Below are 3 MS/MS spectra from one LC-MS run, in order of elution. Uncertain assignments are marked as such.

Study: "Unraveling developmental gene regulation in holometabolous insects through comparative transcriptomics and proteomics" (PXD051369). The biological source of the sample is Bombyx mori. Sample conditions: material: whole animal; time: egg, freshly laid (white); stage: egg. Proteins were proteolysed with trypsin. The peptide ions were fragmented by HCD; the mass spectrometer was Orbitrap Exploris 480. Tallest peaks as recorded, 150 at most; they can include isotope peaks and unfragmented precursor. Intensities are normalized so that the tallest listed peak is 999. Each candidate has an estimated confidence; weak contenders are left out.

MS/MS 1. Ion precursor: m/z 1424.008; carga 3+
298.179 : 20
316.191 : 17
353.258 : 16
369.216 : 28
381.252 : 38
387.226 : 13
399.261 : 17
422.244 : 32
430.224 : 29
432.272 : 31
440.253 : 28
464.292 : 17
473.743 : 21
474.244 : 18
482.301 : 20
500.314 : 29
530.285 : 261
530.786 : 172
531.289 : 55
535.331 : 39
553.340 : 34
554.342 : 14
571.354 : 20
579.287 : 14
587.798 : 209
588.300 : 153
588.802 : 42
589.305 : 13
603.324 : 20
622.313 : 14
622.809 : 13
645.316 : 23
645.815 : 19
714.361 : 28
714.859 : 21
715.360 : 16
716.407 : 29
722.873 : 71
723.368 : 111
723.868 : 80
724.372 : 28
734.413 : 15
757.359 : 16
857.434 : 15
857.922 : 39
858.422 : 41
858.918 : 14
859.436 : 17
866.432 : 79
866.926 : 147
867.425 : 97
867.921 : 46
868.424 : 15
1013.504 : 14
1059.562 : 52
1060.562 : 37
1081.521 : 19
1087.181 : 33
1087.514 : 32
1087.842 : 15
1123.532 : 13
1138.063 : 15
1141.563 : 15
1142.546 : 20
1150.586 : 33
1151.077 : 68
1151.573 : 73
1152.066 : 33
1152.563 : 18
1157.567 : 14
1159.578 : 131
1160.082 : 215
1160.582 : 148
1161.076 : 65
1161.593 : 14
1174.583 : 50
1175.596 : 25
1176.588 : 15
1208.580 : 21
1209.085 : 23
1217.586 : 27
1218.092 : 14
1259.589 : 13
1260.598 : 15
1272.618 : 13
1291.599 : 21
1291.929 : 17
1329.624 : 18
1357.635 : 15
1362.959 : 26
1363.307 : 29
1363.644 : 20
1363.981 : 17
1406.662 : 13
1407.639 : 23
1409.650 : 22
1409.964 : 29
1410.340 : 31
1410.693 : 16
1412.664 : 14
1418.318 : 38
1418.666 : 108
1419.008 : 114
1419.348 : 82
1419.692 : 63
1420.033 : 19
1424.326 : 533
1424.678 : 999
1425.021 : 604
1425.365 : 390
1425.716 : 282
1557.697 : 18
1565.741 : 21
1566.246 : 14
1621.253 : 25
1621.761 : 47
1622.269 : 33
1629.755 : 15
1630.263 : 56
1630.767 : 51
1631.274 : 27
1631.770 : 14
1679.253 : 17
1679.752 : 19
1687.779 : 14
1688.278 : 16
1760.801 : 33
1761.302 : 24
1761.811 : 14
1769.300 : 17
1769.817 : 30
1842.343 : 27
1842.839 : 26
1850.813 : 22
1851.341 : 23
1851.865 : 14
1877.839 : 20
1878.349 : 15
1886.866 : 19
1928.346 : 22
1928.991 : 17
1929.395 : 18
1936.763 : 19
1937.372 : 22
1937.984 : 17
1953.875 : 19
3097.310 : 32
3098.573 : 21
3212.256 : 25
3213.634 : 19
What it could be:
  ALTITAYYDEYYNQQNSGILTDATDRN[Deamidated]DLSPNSETRR, probability 0.60
  ALTITAYYDEYYNQQN[Deamidated]SGILTDATDRNDLSPNSETRR, probability 0.25
  anything else, probability 0.15
Too few site-determining ions to place the modification firmly.
Precursor neutral mass: 4269.002 Da
Matched peaks, taking the likeliest candidate:
| m/z | ion |
|---|---|
| 298.179 | internal LSP |
| 316.191 | internal TIT |
| 381.252 | b4-H2O |
| 387.226 | internal TITA |
| 399.261 | b4 |
| 430.224 | y7^2 |
| 432.272 | y3 |
| 473.743 | y8^2 |
| 474.244 | y8^2+i |
| 482.301 | b5-H2O |
| 500.314 | b5 |
| 530.285 | y9^2 |
| 530.786 | y9^2+i |
| 531.289 | y9^2+2i |
| 553.340 | b6-H2O |
| 554.342 | b6-H2O+i |
| 571.354 | b6 |
| 579.287 | y10-NH3^2 |
| 587.798 | y10^2 |
| 588.300 | y10^2+i |
| 588.802 | y10^2+2i |
| 589.305 | y10^2+3i |
| 645.316 | y11^2 |
| 645.815 | y11^2+i |
| 714.361 | y12-H2O^2 |
| 714.859 | y12-H2O^2+i |
| 715.360 | y12-H2O^2+2i |
| 716.407 | b7-H2O |
| 723.368 | y12^2 |
| 723.868 | y12^2+i |
| 724.372 | y12^2+2i |
| 734.413 | b7 |
| 857.922 | y15-H2O^2 |
| 858.422 | y15-H2O^2+i |
| 858.918 | y15-H2O^2+2i |
| 859.436 | y7 |
| 866.926 | y15^2 |
| 867.425 | y15^2+i |
| 867.921 | y15^2+2i |
| 868.424 | y15^2+3i |
| 1059.562 | y9 |
| 1060.562 | y9+i |
| 1123.532 | b10-H2O |
| 1141.563 | b10 |
| 1151.077 | y21-H2O^2 |
| 1151.573 | y21-H2O^2+i |
| 1152.066 | y21-H2O^2+2i |
| 1152.563 | y21-H2O^2+3i |
| 1157.567 | y10-NH3 |
| 1160.082 | y21^2 |
| 1160.582 | y21^2+i |
| 1161.076 | y21^2+2i |
| 1174.583 | y10 |
| 1175.596 | y10+i |
| 1208.580 | y22-NH3^2 |
| 1209.085 | y22-NH3^2+i |
| 1272.618 | y23-NH3^2 |
| 1418.318 | precursor-NH3^3 |
| 1621.253 | y28-NH3^2 |
| 1621.761 | y28-NH3^2+i |
| 1622.269 | y28-NH3^2+2i |
| 1629.755 | y28^2 |
| 1630.263 | y28^2+i |
| 1630.767 | y28^2+2i |
| 1631.274 | y28^2+3i |

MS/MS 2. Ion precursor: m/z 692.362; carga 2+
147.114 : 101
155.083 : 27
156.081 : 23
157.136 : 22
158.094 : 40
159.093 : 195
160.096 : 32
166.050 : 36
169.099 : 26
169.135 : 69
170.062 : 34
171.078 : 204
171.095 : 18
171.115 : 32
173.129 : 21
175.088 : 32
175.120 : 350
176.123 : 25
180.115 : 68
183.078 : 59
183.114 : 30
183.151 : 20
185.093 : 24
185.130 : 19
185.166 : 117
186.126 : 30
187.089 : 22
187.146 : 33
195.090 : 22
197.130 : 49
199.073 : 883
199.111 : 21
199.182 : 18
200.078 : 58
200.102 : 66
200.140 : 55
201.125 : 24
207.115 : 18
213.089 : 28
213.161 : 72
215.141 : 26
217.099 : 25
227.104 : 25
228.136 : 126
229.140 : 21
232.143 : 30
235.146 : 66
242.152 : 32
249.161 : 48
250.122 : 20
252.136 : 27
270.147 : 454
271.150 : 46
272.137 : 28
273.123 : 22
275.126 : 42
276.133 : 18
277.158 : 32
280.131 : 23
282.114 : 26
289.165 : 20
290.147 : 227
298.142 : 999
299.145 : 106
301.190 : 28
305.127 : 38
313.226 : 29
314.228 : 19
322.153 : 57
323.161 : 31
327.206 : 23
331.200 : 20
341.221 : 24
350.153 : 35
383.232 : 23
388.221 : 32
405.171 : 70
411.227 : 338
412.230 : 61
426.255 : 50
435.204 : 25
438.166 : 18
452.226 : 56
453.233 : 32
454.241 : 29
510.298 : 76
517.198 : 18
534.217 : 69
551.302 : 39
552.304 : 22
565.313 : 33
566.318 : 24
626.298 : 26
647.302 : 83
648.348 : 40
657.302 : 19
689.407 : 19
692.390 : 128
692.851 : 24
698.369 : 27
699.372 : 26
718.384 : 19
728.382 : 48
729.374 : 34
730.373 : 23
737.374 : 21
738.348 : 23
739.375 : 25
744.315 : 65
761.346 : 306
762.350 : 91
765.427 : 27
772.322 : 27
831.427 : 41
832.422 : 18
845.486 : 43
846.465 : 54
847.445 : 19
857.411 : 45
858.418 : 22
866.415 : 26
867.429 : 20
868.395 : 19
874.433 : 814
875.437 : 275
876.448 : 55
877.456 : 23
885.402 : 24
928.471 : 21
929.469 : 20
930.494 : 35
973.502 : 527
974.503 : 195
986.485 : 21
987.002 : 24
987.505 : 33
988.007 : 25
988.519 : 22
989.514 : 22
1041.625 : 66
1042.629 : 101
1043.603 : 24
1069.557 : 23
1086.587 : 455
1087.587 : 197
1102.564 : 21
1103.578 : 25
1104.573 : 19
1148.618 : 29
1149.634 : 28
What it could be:
  [Delta:H(2)C(2)]-DGVLVINIEDDR, probability 0.85
  anything else, probability 0.15
Share of listed intensity explained: 68% | Precursor neutral mass: 1382.709 Da | Stretches of unproven order: D1-G2
Matched peaks:
| m/z | ion |
|---|---|
| 158.094 | y1-NH3 |
| 171.078 | a2 |
| 175.120 | y1 |
| 176.123 | y1+i |
| 185.166 | internal VL-CO |
| 199.073 | b2 |
| 200.078 | b2+i |
| 200.140 | internal IN-CO |
| 213.161 | internal VL |
| 228.136 | internal IN |
| 229.140 | internal IN+i |
| 270.147 | a3 |
| 271.150 | a3+i |
| 272.137 | y2-H2O |
| 273.123 | y2-NH3 |
| 280.131 | b3-H2O |
| 290.147 | y2 |
| 298.142 | b3 |
| 299.145 | b3+i |
| 327.206 | internal VIN |
| 341.221 | internal INI |
| 383.232 | a4 |
| 405.171 | y3 |
| 411.227 | b4 |
| 412.230 | b4+i |
| 510.298 | b5 |
| 517.198 | y4-NH3 |
| 534.217 | y4 |
| 647.302 | y5 |
| 744.315 | y6-NH3 |
| 761.346 | y6 |
| 762.350 | y6+i |
| 857.411 | y7-NH3 |
| 858.418 | y7-NH3+i |
| 874.433 | y7 |
| 875.437 | y7+i |
| 876.448 | y7+2i |
| 877.456 | y7+3i |
| 973.502 | y8 |
| 974.503 | y8+i |
| 1069.557 | y9-NH3 |
| 1086.587 | y9 |
| 1087.587 | y9+i |

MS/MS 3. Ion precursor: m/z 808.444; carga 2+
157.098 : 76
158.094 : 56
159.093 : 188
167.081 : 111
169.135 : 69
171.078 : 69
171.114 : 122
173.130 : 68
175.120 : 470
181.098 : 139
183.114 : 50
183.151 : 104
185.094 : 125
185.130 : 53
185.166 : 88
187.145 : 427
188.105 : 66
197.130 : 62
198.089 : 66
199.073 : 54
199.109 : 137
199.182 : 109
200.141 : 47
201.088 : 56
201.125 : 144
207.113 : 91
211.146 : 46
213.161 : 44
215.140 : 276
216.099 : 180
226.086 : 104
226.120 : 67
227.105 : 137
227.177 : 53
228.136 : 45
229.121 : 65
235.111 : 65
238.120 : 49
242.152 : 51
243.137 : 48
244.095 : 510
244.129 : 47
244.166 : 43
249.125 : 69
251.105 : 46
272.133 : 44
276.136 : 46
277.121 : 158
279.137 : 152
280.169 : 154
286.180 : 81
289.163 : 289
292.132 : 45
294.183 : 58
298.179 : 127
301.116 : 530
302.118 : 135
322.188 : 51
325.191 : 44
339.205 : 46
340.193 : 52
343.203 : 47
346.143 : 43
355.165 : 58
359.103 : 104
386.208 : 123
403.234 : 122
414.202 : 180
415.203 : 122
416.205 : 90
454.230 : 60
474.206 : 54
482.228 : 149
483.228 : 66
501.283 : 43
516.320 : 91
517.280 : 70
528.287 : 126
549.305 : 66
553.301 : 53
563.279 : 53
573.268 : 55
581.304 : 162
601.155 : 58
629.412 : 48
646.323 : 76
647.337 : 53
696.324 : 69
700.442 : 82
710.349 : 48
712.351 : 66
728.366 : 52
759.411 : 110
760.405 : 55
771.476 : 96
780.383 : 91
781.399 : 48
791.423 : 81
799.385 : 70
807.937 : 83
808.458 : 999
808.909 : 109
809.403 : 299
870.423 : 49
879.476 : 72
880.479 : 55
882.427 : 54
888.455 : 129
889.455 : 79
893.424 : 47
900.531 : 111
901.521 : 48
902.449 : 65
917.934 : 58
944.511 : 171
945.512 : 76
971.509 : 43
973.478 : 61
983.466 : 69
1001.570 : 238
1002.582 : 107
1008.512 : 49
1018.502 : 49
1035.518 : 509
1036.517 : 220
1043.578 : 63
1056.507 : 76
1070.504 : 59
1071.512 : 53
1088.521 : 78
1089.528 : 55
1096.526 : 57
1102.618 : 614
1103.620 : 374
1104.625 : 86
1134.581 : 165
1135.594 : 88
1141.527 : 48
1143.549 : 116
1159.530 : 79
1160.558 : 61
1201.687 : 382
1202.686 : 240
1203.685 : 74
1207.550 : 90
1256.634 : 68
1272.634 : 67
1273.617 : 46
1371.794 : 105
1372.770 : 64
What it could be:
  NEGLVTTEAAIILDR as its M+1 isotope, probability 0.99
Share of listed intensity explained: 28% | Precursor neutral mass: 1614.873 Da (M+1 peak) | Stretches of unproven order: N1-E2, T7-E8, A10-I11, L13-D14
Matched peaks:
| m/z | ion |
|---|---|
| 158.094 | y1-NH3 |
| 175.120 | y1 |
| 216.099 | a2 |
| 226.086 | b2-H2O |
| 244.095 | b2 |
| 301.116 | b3 |
| 302.118 | b3+i |
| 386.208 | y3-NH3 |
| 403.234 | y3 |
| 414.202 | b4 |
| 516.320 | y4 |
| 700.442 | y6 |
| 771.476 | y7 |
| 1001.570 | y9 |
| 1102.618 | y10 |
| 1103.620 | y10+i |
| 1104.625 | y10+2i |
| 1201.687 | y11 |
| 1202.686 | y11+i |
| 1203.685 | y11+2i |
| 1371.794 | y13 |